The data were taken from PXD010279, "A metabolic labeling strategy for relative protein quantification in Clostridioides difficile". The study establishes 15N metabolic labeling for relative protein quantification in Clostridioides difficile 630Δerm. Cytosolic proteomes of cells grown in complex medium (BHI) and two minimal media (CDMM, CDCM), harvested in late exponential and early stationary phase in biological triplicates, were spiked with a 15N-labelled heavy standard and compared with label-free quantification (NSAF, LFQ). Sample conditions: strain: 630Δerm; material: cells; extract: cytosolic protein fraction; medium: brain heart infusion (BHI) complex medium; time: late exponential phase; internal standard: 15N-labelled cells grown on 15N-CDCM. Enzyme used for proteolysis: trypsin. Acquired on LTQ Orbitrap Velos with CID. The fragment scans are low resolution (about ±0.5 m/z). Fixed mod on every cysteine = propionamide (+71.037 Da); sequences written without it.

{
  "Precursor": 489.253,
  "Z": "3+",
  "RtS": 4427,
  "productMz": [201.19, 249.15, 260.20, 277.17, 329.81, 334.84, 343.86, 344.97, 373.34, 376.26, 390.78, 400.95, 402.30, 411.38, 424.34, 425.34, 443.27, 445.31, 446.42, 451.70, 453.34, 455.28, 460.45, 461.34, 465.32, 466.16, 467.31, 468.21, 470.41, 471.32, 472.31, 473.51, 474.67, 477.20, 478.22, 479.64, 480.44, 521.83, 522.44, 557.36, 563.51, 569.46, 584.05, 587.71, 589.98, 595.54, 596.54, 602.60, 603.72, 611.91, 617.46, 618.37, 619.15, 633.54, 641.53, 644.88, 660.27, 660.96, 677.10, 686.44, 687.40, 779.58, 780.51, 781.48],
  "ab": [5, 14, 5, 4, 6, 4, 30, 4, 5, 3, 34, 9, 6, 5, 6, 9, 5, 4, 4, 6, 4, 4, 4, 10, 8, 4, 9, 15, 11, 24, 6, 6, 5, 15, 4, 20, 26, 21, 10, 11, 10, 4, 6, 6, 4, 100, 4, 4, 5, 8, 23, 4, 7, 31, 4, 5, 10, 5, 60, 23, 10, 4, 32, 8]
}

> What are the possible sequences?
DKIEAEYEDLIK
ID confidence: secure, 99%

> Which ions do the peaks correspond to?
390.78 y(6)++, 780.51 y(6), 343.86 b(6)++, 471.32 y(4)-NH3, 617.46 y(5), 686.44 b(6), 470.41 y(4)-H2O, 557.36 b(5), 660.27 b(11)++, 687.40 b(6) isotope, 425.34 b(7)++, 781.48 y(6) isotope, 611.91 y(10)++, 472.31 y(4)-NH3 isotope, 373.34 y(3), 260.20 y(2), 618.37 y(5) isotope, 455.28 y(7)++

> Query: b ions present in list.
b5, b6, b7 and b11.